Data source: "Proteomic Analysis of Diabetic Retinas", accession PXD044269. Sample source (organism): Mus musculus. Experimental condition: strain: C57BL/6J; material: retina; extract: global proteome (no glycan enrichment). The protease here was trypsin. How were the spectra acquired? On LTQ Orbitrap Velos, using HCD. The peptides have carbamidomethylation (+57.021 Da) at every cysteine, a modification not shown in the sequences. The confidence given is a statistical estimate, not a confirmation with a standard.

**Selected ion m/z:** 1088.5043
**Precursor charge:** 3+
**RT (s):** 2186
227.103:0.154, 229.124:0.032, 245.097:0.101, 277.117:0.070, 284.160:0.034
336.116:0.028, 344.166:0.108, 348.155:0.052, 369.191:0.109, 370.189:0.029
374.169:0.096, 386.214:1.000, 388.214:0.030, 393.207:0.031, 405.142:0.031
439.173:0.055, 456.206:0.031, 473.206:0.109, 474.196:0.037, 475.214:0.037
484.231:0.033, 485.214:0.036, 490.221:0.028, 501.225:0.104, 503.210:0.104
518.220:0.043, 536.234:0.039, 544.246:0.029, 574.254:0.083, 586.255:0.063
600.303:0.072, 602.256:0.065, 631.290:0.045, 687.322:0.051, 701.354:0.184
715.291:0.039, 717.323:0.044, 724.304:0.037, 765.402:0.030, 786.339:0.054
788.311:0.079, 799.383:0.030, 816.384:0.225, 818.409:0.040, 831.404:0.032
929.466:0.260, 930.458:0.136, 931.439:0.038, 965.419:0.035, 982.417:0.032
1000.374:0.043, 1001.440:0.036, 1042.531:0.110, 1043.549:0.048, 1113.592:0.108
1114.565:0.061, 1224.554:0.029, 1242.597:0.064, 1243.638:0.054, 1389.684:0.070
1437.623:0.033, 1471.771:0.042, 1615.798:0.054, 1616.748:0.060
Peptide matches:
1. SLGYDLPM[+15.9949]VEEGEPDPEFEAILDTVDPNR, 0.90
Calculated mass: 3262.4864 Da
Mass error: +1.4 ppm
Backbone bonds with an ion: 9 of 28
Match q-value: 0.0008
Annotated peaks:
386.214  y3
600.303  y5
701.354  y6
816.384  y7
929.466  y8
1113.592  y10
1389.684  y12
1615.798  y14
536.234  b5
369.191  y3-NH3
799.383  y14-H2O^2
518.220  b5-H2O
227.103  int(EP)
245.097  int(PM[+15.9949])
277.117  int(EF)
336.116  int(GYD)
344.166  int(PM[+15.9949]V)
348.155  int(FEA)
374.169  int(PEF)
473.206  int(DLPM[+15.9949])
503.210  int(PEFE)
715.291  int(PDPEFE)